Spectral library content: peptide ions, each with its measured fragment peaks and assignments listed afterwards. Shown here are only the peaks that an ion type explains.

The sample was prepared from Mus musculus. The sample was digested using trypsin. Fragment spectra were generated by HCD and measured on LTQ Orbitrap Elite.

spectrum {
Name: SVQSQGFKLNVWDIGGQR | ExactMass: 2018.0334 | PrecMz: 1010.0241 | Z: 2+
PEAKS
(159.112, 32) "a2",
(175.119, 34) "y1",
(187.107, 22) "b2",
(216.097, 17) "internal-QS",
(315.166, 30) "b3",
(360.198, 9) "y3",
(402.197, 14) "b4",
(417.220, 41) "y4",
(530.304, 100) "y5",
(587.283, 13) "b6",
(645.331, 29) "y6",
(734.354, 10) "b7",
(800.909, 8) "y14-NH3(2+)",
(831.411, 51) "y7",
(852.940, 18) "y15(2+)",
(853.442, 26) "y15(2+) isotope",
(907.969, 11) "y16-H2O(2+)",
(908.461, 25) "y16-NH3(2+)",
(916.975, 20) "y16(2+)",
(930.482, 17) "y8",
(957.518, 13) "b9-H2O",
(966.506, 8) "y17(2+)",
(975.522, 15) "b9",
(1001.502, 58) "p-NH3(2+)",
(1044.521, 56) "y9",
(1157.605, 68) "y10",
(1285.695, 40) "y11",
(1432.776, 15) "y12",
(1489.775, 67) "y13",
(1617.829, 8) "y14",
(1704.859, 13) "y15"
}
Estimated probability: 99%